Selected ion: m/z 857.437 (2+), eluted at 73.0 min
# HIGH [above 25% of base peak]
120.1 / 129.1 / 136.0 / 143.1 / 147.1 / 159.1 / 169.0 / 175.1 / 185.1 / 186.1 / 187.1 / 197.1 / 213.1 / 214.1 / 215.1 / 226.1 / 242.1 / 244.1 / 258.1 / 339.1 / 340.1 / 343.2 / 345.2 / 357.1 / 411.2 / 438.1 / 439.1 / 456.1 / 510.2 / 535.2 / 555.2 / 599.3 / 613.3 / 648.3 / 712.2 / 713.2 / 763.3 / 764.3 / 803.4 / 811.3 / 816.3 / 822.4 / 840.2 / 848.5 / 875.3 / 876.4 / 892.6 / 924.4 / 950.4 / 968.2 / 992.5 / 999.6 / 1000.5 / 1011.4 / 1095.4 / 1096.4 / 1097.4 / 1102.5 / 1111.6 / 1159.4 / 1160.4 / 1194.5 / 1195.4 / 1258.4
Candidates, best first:
#1 QLDVVGNLYIGGYM(+15.99)R, probability 0.99
Theoretical neutral mass: 1712.8556 Da
Cleavages seen: 9 of 14
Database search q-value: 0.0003
Species: Exaiptasia diaphana
Neutral mass: 1712.859 Da
Residues the ladder does not order: Q1-L2, N7-L8, G11-M14
Peak annotations: 1159.4: y10; 357.1: b3; 136.0: imm. Y; 242.1: b2; 875.3: y7; 456.1: b4; 848.5: parent-H2O++; 214.1: a2; 712.2: y6; 439.1: b4-NH3; 340.1: b3-NH3; 1160.4: y10 M+1; 339.1: b3-H2O; 599.3: y5; 175.1: y1; 1102.5: y9; 876.4: y7 M+1; 438.1: b4-H2O or y7++; 555.2: b5; 1258.4: y11

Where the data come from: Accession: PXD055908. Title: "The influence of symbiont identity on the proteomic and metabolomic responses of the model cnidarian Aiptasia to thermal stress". The sample was prepared from Exaiptasia diaphana. Recorded for this sample: material: host tissue fraction (symbionts removed). The enzyme used for digestion was trypsin. Precursors were fragmented using HCD; instrument: Orbitrap Fusion Lumos. Fragments were measured at unit resolution, so match them within 0.5 m/z.